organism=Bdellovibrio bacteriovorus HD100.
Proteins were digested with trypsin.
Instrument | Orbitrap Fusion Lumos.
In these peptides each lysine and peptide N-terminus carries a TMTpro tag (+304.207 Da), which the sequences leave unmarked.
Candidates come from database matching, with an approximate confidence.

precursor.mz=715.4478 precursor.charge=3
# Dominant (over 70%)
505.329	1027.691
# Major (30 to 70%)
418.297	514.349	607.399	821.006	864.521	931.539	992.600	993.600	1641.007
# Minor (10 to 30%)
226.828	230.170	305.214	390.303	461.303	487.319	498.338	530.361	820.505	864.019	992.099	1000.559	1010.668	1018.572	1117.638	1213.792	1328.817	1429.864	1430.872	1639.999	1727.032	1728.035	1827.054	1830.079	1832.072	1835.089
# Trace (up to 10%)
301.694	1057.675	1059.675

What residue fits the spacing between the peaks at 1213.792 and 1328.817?
That is a gap of 115.025, so it matches aspartate (D) (residue mass 115.027).

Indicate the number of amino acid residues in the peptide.
Its length is 14 residues.

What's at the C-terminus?
The residue is arginine (R).

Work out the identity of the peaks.
y6 at 1027.691, b2 at 505.329, b1 at 418.297, y8(2+) at 607.399, y13(2+) M+1 at 864.521, y12(2+) M+1 at 821.006, y6(2+) at 514.349, b6 at 931.539, y12 M+1 at 1641.007, y4 at 498.338, y12(2+) at 820.505, y13(2+) at 864.019, y12 at 1639.999, y8 at 1213.792, tag ion at 305.214, a1 at 390.303, b7 at 1018.572, y10 M+1 at 1430.872, y9 at 1328.817, internal PK at 530.361, y6-17 at 1010.668, y13 M+1 at 1728.035, y10 at 1429.864, b8 at 1117.638, b2-18 at 487.319, b7-18 at 1000.559, y13 at 1727.032

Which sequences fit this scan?
LSPLTDSVPKPLLR, probability 0.99